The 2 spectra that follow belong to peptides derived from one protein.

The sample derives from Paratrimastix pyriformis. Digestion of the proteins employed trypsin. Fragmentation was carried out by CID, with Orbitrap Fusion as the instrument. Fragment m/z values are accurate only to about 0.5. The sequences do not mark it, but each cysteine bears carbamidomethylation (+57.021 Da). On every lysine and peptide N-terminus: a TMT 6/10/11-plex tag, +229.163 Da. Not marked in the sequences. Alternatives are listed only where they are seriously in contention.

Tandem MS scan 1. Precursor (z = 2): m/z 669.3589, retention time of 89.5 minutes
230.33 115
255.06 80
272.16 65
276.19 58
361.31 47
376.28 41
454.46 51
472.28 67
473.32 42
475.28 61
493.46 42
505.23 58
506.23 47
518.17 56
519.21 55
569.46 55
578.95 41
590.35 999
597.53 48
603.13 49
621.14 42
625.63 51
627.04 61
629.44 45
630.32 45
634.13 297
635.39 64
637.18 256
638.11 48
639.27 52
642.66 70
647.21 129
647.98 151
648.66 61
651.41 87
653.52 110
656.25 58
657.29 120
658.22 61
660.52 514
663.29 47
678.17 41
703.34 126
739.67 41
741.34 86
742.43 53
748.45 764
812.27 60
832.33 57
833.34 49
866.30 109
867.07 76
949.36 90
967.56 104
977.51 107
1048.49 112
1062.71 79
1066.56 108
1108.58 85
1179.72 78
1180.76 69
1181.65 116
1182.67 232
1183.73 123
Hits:
1. MNDLYTVPR 99%
Ion assignments: [(272.16, "y2"), (361.31, "b1"), (472.28, "y4"), (475.28, "b2"), (590.35, "b3"), (635.39, "y5"), (660.52, "prec-H2O++"), (703.34, "b4"), (748.45, "y6"), (866.30, "b5"), (967.56, "b6"), (977.51, "y8"), (1048.49, "b7-H2O"), (1066.56, "b7")]

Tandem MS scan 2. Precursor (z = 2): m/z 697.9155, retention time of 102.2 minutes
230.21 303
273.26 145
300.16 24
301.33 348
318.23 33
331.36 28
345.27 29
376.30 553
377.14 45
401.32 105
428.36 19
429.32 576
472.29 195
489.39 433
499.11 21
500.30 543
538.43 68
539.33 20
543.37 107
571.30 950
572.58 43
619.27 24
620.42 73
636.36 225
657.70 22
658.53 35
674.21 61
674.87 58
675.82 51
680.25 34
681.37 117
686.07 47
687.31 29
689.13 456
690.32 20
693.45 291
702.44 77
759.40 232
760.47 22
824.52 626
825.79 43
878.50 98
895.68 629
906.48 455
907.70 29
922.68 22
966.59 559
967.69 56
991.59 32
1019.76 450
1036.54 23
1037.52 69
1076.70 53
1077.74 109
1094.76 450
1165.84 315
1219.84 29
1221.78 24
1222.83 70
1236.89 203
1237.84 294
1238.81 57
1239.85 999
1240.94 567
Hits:
1. AQAAMGFLK 99%
Ion assignments: [(273.26, "a1"), (301.33, "b1"), (376.30, "y1"), (377.14, "y1 iso1"), (401.32, "a2"), (429.32, "b2"), (472.29, "a3"), (489.39, "y2"), (500.30, "b3"), (543.37, "a4"), (571.30, "b4"), (636.36, "y3"), (689.13, "prec-H2O++"), (693.45, "y4"), (702.44, "b5"), (759.40, "b6"), (760.47, "b6 iso1"), (824.52, "y5"), (878.50, "y6-NH3 or a7"), (895.68, "y6"), (906.48, "b7"), (966.59, "y7"), (967.69, "y7 iso1"), (991.59, "a8"), (1076.70, "y8-H2O"), (1094.76, "y8")]

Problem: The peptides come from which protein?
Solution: Acetyl-CoA synthetase (PAPYR_6378, A0ABQ8UIG0).

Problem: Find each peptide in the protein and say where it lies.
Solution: MNDLYTVPR (455-463), AQAAMGFLK (762-770).

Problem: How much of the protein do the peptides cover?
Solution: Residues covered: 18; residues in the protein: 901; coverage: 2%.